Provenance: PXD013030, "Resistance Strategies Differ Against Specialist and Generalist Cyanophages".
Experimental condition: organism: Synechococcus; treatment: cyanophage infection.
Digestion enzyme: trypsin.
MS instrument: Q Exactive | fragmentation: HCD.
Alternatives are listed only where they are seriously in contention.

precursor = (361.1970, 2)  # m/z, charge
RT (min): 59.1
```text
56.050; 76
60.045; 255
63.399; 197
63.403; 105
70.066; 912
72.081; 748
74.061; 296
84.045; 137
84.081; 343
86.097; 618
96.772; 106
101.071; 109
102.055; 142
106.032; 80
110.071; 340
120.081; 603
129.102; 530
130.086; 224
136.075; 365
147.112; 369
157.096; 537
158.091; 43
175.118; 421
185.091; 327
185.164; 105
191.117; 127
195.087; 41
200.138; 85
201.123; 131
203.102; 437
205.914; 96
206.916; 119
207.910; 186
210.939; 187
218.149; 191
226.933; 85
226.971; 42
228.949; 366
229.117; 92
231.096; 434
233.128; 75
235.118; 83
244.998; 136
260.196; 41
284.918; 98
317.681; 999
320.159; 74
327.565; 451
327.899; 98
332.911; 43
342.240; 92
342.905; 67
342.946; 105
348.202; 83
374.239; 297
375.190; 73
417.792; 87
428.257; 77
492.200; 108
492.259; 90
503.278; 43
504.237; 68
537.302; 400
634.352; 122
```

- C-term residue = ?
  The residue is lysine (K).

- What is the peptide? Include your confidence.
  SPYGVAK, probability 99%

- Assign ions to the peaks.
  60.045: a1; 70.066: imm. P; 72.081: imm. V; 84.081: imm. K-NH3; 129.102: y1-H2O; 130.086: y1-NH3; 136.075: imm. Y; 147.112: y1; 157.096: a2; 185.091: b2; 200.138: y2-H2O; 201.123: y2-NH3; 218.149: y2; 317.681: y6^2; 320.159: a3; 374.239: y4; 537.302: y5; 634.352: y6

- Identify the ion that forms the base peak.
  m/z 317.681 is identified as y6^2, representing the last 6 residues (PYGVAK), charge 2+.

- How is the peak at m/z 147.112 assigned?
  m/z: 147.112 | Ion: y1 | Description: the last residue (K), charge 1+